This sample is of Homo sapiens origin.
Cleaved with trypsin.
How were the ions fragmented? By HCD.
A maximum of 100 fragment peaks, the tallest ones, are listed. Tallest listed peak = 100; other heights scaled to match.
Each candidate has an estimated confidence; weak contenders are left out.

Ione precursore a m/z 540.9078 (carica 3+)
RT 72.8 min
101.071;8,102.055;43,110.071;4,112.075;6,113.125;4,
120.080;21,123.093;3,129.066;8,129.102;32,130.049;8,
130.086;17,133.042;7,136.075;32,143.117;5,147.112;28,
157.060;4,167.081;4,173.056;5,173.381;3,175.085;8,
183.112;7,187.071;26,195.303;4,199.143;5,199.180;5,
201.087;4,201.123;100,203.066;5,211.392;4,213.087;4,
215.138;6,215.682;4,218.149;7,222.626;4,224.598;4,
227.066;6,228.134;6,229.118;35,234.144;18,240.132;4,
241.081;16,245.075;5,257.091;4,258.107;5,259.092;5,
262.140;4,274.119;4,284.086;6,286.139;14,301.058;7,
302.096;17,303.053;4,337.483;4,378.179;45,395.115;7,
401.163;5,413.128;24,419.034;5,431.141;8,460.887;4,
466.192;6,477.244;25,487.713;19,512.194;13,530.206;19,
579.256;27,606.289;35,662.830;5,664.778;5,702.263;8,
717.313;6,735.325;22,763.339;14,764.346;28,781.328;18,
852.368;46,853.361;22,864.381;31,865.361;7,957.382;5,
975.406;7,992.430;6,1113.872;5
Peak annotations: 201.123 y(2)-NH3+, 378.179 y(3)+, 102.055 a(1)+, 606.289 y(5)+, 229.118 int EV, 129.102 y(1)-H2O+, 864.381 y(7)+, 147.112 y(1)+, 187.071 int GE, 477.244 y(4)+, 413.128 b(4)-H2O+, 735.325 y(6)+, 487.713 y(8)-H2O++, 530.206 b(5)+, 302.096 b(3)+, 130.086 y(1)-NH3+, 241.081 int EE-H2O, 286.139 int GEV, 512.194 b(5)-H2O+, 431.141 b(4)+, 101.071 imm. Q, 975.406 y(8)-NH3+, 218.149 y(2)+, 133.042 imm. C(cam), 717.313 y(6)-H2O+, 228.134 int VQ, 227.066 b(2)-H2O+, 992.430 y(8)+, 284.086 b(3)-H2O+, 258.107 int QE, 173.056 int DG, 245.075 b(2)+, 401.163 int DGEV, 199.143 int VV, 259.092 int EE
What it could be: {"EDGEVVQEEEVC(cam)AK": "99%"}
Calculated mass: 1619.6985 Da | Error: +1.9 ppm | Share of listed intensity explained: 61% | Bond coverage: 12 of 13 | Source protein: Cell death regulator Aven (AVEN, Q9NQS1) | Position in protein: 315-328 | Taxon: Homo sapiens | Neutral mass: 1619.702 Da | Order not shown by the fragments: E1-D2